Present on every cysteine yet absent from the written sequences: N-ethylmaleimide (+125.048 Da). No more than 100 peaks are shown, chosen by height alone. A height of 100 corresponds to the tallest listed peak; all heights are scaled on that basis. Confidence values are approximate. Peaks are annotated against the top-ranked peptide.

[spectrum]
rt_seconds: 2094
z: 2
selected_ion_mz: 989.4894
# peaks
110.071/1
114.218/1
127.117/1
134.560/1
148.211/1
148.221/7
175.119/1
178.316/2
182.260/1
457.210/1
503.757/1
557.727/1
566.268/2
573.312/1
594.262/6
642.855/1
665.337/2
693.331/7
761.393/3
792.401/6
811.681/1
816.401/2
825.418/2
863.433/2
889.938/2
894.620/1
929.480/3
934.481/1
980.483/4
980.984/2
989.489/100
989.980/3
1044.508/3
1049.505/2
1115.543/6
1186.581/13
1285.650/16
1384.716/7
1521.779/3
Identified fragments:
110.07 H immonium
175.12 y1
457.21 b5
566.27 a6
573.31 y5
594.26 b6
665.34 a7
693.33 b7
761.39 y14^2
792.40 b8
816.40 y7
825.42 y16^2
863.43 b9
889.94 y17^2
929.48 y8
934.48 b10
980.48 precursor-H2O^2
980.98 precursor-H2O^2+i
989.49 precursor^2
1044.51 y9
1049.51 b11
1115.54 y10
1186.58 y11
1285.65 y12
1384.72 y13
1521.78 y14
Peptide call: AQEGAHVVAADINEQAAQR
Confidence: 99%
Theoretical neutral mass: 1976.9664 Da
Error: -1.1 ppm
Bonds covered: 12 of 18
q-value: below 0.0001
Measured neutral mass: 1976.964 Da
Termini: one end was not made by the enzyme

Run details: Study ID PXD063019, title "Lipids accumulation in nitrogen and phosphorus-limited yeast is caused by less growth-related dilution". Organisms in this study: Yarrowia lipolytica and Rhodotorula toruloides. Sample conditions: strain: IFO0880; material: cells; method: label-free data-dependent acquisition, Orbitrap Fusion Lumos. Digest: trypsin. Method used for fragmentation: HCD.